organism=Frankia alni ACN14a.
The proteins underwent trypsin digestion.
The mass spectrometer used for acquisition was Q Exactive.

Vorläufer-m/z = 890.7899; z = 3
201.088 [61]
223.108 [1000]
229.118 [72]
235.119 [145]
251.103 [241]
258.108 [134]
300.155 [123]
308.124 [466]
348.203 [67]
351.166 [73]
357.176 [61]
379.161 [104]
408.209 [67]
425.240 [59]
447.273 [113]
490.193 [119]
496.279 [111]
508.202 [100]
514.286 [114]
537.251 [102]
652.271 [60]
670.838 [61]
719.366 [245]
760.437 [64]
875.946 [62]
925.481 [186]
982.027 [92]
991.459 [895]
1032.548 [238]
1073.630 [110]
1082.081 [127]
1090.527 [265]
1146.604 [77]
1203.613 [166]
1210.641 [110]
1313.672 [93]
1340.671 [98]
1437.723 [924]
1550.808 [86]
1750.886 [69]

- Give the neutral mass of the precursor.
  The value is 2669.348 Da, the product of (m/z − 1.00728) and 3.

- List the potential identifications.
  SYGAEVTIVEALPHLVPLEDESSSK [99%]

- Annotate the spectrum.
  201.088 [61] int(AE)
223.108 [1000] a2+
229.118 [72] int(EV)
235.119 [145] int(PH)
251.103 [241] b2+
258.108 [134] int(GAE)
300.155 [123] int(AEV)
308.124 [466] b3+
348.203 [67] int(LPH)
351.166 [73] a4+
357.176 [61] int(GAEV)
379.161 [104] b4+
408.209 [67] y4+
425.240 [59] ?
447.273 [113] int(PHLV)
490.193 [119] b5-H2O+
496.279 [111] ?
508.202 [100] b5+
514.286 [114] ?
537.251 [102] y5+
652.271 [60] ?
670.838 [61] y12++
719.366 [245] y13++
760.437 [64] ?
875.946 [62] y16++
925.481 [186] y17++
982.027 [92] y18++
991.459 [895] y9+
1032.548 [238] y19++
1073.630 [110] ?
1082.081 [127] y20++
1090.527 [265] y10+
1146.604 [77] y21++
1203.613 [166] y11+
1210.641 [110] y23++
1313.672 [93] ?
1340.671 [98] y12+
1437.723 [924] y13+
1550.808 [86] y14+
1750.886 [69] y16+